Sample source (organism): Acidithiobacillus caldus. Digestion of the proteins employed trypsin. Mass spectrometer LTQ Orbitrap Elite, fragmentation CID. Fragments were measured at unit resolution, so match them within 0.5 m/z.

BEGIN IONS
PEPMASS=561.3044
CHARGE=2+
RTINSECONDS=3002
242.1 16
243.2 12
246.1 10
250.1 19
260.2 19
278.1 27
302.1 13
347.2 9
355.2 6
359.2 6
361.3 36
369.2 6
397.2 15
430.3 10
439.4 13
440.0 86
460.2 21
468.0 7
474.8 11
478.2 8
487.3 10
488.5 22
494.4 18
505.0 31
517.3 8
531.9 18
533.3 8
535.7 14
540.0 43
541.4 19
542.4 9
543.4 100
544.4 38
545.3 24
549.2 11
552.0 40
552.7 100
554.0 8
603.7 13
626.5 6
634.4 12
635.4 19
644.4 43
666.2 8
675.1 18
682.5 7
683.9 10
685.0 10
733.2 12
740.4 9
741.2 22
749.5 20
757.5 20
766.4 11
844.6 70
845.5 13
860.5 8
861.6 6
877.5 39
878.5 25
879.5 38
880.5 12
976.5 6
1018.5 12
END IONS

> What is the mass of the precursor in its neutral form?
With 1.00728 as the proton mass, (m/z − 1.00728) × 2 = 1120.594 Da.

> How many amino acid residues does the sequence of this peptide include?
It has 10 residues.

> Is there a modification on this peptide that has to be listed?
No, none.

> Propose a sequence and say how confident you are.
NYSIVDAIAR
P(correct): 99%

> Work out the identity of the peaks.
y2: 246.1
a2: 250.1
b2-18: 260.2
b2: 278.1
b3-18: 347.2
y3: 359.2
y4: 430.3
b4-18: 460.2
b4: 478.2
y5: 545.3
parent-18^2: 552.7
y6-18: 626.5
y6: 644.4
y7: 757.5
y8: 844.6
y8 M+1: 845.5

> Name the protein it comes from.
Leucine--tRNA ligase (leuS, A0A1E7Z045), residues 60 to 69.